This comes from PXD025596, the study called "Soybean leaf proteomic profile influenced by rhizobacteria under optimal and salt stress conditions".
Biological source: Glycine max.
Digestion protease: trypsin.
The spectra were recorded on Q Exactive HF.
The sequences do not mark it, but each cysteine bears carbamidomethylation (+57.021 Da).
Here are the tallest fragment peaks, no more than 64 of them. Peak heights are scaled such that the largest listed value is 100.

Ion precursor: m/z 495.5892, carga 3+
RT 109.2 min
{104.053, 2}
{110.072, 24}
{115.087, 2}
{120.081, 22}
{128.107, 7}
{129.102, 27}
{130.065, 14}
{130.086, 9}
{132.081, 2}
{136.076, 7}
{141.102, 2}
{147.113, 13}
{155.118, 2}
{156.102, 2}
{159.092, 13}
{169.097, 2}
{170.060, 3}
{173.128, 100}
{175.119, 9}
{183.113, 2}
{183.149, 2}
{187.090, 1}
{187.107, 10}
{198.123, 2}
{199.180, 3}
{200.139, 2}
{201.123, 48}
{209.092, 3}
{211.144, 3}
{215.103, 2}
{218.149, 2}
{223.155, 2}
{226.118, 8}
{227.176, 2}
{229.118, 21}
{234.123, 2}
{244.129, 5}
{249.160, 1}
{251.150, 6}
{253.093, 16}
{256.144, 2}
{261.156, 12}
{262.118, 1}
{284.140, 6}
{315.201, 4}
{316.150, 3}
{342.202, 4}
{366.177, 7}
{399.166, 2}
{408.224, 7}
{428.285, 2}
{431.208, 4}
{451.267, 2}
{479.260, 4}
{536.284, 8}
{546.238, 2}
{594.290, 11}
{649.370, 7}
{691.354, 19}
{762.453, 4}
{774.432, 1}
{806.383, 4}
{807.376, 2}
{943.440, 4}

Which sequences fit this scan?
- SLDILHDPWFNK (confidence 99%)

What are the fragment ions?
m/z 147.113: y1
m/z 261.156: y2
m/z 408.224: y3
m/z 691.354: y5
m/z 806.383: y6
m/z 943.440: y7
m/z 201.123: b2
m/z 316.150: b3
m/z 129.102: y1-H2O
m/z 130.086: y1-NH3
m/z 244.129: y2-NH3
m/z 183.113: b2-H2O
m/z 173.128: a2
m/z 199.180: int(IL-CO)
m/z 223.155: int(LH-CO)
m/z 227.176: int(IL)
m/z 229.118: int(LD)
m/z 234.123: int(FN-CO)
m/z 251.150: int(LH)
m/z 253.093: int(HD)
m/z 256.144: int(PW-CO)
m/z 262.118: int(FN)
m/z 284.140: int(PW)
m/z 342.202: int(LDI)
m/z 366.177: int(LHD)
m/z 399.166: int(DPW)
m/z 431.208: int(PWF)
m/z 479.260: int(DILH)
m/z 546.238: int(DPWF)
m/z 110.072: imm(H)
m/z 120.081: imm(F)
m/z 159.092: imm(W)

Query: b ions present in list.
b2 and b3.

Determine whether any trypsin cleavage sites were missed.
The peptide contains none.

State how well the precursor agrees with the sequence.
The error is -0.1 ppm relative to the theoretical m/z of 495.5893.